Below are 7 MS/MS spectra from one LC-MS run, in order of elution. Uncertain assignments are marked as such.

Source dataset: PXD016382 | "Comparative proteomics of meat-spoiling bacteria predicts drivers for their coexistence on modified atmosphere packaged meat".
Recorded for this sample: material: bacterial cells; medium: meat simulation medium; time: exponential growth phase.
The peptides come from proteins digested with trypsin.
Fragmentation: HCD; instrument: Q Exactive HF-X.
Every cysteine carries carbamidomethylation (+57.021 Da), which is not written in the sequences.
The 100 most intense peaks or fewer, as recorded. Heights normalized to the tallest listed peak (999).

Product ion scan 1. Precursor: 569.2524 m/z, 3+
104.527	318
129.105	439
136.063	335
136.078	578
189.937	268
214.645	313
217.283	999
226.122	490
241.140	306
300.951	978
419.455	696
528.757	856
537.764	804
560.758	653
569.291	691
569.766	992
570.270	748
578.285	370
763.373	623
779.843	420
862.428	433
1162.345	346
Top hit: no confident match

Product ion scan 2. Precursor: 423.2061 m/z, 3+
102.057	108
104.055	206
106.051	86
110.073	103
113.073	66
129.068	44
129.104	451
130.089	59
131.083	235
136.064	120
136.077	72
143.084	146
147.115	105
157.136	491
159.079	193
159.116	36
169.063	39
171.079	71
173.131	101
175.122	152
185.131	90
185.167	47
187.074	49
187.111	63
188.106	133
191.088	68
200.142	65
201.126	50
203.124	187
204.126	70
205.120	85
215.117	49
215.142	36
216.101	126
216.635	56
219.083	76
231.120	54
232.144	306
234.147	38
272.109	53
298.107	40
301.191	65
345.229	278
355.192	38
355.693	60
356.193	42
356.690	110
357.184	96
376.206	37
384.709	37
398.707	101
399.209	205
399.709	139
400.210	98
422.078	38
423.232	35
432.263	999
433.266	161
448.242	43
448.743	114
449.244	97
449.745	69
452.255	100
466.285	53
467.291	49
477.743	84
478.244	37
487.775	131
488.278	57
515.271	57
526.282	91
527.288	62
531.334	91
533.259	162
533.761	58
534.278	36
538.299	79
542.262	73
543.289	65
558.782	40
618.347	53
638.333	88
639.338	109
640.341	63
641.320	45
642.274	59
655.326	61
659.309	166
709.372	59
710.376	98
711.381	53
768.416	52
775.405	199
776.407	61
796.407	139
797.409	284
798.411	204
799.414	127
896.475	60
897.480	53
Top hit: EEGYEIDSIGR
Estimated probability: 0.85
Not ruled out: none of these (confidence 0.15)
Chemical formula: C53H82N14O22
Explained peaks: 175.122 is y(1), 232.144 is y(2), 345.229 is y(3), 432.263 is y(4), 216.635 is y(4)^2+, 215.117 is y(2)-NH3, 298.107 is b(3)-H2O, 102.057 is a(1), 136.077 is immonium Y, 433.266 is y(4) iso1

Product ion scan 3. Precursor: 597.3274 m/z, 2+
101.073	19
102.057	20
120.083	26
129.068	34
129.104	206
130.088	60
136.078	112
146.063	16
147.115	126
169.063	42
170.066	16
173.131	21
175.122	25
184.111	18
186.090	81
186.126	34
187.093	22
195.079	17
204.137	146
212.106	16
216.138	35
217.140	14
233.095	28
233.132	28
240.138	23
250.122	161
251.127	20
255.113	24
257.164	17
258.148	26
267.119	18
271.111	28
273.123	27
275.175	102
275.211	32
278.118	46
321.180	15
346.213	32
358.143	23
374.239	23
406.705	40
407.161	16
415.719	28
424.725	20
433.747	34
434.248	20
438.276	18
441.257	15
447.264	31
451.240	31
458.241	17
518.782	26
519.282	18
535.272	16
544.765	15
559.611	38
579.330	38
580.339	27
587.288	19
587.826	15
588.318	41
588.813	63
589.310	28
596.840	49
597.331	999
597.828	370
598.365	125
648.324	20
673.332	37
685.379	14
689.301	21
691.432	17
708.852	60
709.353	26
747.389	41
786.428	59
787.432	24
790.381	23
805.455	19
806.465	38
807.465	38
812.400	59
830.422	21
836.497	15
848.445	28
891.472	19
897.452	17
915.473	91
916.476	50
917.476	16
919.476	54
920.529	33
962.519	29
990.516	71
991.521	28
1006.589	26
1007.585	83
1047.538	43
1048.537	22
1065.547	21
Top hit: NRETFVTAAGK
Estimated probability: 0.90
Not ruled out: -
Chemical formula: C51H84N16O17
Explained peaks: 147.115 is y(1), 204.137 is y(2), 275.175 is y(3), 346.213 is y(4), 447.264 is y(5), 648.324 is b(5), 747.389 is b(6), 848.445 is b(7), 424.725 is b(7)^2+, 919.476 is b(8), 990.516 is b(9), 1047.538 is b(10), 129.104 is y(1)-H2O, 130.088 is y(1)-NH3, 186.126 is y(2)-H2O, 257.164 is y(3)-H2O, 258.148 is y(3)-NH3, 830.422 is b(7)-H2O, 415.719 is b(7)-H2O^2+, 451.240 is b(8)-H2O^2+, 962.519 is a(9), 588.318 is parent-H2O^2+, 588.813 is parent-NH3^2+, 102.057 is immonium E, 120.083 is immonium F, 589.310 is parent-NH3^2+ iso1, 991.521 is b(9) iso1, 1048.537 is b(10) iso1

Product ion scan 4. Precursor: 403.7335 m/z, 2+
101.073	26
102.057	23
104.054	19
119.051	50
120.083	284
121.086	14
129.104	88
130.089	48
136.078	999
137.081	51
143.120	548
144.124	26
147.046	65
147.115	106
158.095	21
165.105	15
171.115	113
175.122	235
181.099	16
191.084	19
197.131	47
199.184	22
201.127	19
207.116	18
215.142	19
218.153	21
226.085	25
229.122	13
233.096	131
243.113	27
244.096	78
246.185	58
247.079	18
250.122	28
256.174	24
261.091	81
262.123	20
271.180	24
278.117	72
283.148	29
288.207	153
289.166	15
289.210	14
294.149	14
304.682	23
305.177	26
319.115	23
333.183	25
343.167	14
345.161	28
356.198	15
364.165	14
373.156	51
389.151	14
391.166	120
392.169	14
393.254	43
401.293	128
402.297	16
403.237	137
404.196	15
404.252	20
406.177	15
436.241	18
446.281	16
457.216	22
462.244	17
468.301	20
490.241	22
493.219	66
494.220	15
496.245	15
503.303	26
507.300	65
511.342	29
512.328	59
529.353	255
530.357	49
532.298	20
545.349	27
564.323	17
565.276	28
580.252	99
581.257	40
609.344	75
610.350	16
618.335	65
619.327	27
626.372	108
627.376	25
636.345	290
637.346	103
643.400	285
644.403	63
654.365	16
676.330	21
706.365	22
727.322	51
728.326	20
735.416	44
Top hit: AVENFVK
Estimated probability: 0.90
Not ruled out: -
Chemical formula: C37H59N9O11
Explained peaks: 147.115 is y(1), 246.185 is y(2), 393.254 is y(3), 507.300 is y(4), 636.345 is y(5), 735.416 is y(6), 171.115 is b(2), 129.104 is y(1)-H2O, 130.089 is y(1)-NH3, 618.335 is y(5)-H2O, 143.120 is a(2), 343.167 is int VEN, 373.156 is int ENF-H2O, 391.166 is int ENF, 102.057 is immonium E, 120.083 is immonium F, 121.086 is immonium F iso1, 144.124 is a(2) iso1, 392.169 is int ENF iso1, 637.346 is y(5) iso1

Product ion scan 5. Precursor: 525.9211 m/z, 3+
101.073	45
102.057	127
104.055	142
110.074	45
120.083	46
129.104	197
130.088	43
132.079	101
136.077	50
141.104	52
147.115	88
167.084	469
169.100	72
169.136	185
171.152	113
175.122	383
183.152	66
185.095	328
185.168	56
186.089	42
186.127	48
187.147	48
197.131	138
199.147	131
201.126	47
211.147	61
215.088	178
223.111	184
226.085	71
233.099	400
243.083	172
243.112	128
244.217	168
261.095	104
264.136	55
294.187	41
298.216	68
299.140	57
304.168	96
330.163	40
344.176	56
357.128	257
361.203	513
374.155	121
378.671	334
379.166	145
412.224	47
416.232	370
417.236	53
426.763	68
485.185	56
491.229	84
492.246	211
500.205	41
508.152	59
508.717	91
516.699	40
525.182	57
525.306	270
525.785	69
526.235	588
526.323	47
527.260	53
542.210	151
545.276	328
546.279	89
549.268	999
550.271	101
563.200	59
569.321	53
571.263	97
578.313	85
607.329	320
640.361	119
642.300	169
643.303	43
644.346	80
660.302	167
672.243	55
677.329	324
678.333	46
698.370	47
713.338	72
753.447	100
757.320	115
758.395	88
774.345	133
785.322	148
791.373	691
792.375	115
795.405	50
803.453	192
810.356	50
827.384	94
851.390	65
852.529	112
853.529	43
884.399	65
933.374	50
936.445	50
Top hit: unassigned

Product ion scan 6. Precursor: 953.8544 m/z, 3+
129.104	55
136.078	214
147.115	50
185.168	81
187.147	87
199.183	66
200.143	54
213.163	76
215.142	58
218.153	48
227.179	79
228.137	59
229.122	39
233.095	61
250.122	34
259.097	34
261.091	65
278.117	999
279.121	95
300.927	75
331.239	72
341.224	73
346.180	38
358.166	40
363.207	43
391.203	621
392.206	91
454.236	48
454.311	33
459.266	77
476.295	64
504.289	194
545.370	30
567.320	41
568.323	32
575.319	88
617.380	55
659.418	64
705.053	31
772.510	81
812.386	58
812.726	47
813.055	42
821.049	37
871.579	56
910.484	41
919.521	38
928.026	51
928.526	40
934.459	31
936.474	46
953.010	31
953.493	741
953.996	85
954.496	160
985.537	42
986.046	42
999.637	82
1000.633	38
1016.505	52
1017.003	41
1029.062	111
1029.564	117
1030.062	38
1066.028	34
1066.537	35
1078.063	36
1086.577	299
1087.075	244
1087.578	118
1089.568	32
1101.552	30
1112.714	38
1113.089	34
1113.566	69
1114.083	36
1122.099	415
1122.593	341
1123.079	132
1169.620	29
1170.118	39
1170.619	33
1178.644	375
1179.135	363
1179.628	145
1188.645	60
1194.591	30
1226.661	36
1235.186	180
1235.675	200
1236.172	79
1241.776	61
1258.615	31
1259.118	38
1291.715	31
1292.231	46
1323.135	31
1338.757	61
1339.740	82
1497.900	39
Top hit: unknown

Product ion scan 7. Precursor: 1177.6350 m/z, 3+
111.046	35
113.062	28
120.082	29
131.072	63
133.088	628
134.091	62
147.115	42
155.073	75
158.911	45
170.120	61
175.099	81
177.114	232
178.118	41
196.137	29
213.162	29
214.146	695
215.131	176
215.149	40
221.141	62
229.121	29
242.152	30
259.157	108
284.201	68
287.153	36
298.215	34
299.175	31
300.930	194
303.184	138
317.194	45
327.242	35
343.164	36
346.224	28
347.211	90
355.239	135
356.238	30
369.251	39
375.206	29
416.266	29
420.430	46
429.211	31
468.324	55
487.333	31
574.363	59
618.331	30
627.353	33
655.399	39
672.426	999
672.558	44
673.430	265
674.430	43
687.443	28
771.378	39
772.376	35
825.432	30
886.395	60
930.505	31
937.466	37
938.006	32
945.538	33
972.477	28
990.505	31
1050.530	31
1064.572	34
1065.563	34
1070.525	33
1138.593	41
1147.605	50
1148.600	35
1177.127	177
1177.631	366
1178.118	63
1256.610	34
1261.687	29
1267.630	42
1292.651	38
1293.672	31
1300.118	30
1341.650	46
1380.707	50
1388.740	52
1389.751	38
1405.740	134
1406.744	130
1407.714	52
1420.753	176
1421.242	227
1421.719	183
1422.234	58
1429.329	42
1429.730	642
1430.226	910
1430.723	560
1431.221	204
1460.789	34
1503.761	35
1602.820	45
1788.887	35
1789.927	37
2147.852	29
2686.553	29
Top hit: no confident match